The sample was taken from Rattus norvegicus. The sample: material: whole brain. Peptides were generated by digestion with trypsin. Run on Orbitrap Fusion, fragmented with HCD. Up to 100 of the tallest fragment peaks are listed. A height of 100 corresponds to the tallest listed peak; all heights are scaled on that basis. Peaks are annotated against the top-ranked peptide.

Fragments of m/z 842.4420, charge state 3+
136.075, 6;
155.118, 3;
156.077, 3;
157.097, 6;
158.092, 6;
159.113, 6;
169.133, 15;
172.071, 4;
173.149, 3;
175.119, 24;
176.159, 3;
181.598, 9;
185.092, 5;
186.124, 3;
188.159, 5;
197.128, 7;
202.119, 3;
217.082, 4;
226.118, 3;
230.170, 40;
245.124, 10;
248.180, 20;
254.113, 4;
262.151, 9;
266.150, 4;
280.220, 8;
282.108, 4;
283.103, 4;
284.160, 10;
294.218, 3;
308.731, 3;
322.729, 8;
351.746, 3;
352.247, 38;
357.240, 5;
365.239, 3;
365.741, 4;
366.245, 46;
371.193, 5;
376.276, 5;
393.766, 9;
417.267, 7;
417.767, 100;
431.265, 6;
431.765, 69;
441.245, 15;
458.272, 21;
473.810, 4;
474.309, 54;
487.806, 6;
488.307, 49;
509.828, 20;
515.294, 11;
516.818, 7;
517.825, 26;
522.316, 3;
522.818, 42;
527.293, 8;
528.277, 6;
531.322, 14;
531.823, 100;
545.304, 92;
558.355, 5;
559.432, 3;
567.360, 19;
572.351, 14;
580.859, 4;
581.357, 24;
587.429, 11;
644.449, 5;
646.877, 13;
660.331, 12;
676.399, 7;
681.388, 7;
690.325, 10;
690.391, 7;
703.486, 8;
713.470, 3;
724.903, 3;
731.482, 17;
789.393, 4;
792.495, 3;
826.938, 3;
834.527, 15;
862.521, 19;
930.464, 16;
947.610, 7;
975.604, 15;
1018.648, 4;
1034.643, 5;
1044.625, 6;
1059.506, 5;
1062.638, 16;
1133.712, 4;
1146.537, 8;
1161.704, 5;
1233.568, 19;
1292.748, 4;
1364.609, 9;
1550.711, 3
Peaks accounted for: 175.119 [y1 +R], 262.151 [y2 +S], 458.272 [y4 +PV], 545.304 [y5 +S], 660.331 [y6 +D], 930.464 [y9 +GNV], 1059.506 [y10 +E], 1146.537 [y11 +S], 1233.568 [y12 +S], 1364.609 [y13 +M], 1550.711 [y15 +SV], 587.429 [b1 +(tmt)-K(tmt)], 294.218 [b1 2+], 644.449 [b2 +G], 322.729 [b2 2+], 731.482 [b3 +S], 366.245 [b3 2+], 862.521 [b4 +M], 431.765 [b4 2+], 975.604 [b5 +I], 488.307 [b5 2+], 1062.638 [b6 +S], 531.823 [b6 2+], 1161.704 [b7 +V], 581.357 [b7 2+], 1292.748 [b8 +M], 646.877 [b8 2+], 690.391 [b9 2+ +S], 826.938 [b12 2+ +SEG], 158.092 [y1-NH3], 245.124 [y2-NH3], 441.245 [y4-NH3], 527.293 [y5-H2O], 528.277 [y5-NH3], 713.470 [b3-H2O], 357.240 [b3-H2O 2+], 1044.625 [b6-H2O], 522.818 [b6-H2O 2+], 572.351 [b7-H2O 2+], 681.388 [b9-H2O 2+], 724.903 [b10-H2O 2+], 559.432 [a1], 703.486 [a3], 834.527 [a4], 947.610 [a5], 1034.643 [a6], 1133.712 [a7], 157.097 [internal SP-CO], 169.133 [internal PV-CO], 172.071 [internal GN], 185.092 [internal SP], 197.128 [internal PV], 217.082 [internal SE], 266.150 [internal SPV-H2O], 284.160 [internal SPV], 371.193 [internal SPVS], 230.170 [intact tag]
Possible identities:
#1 (tmt)-K(tmt)GSMISVMSSEGNVDSPVSR	almost certain
Calculated mass: 2524.3031 Da
Mass error: +0.4 ppm
Matched intensity: 66%
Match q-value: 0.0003
Taxon: Rattus norvegicus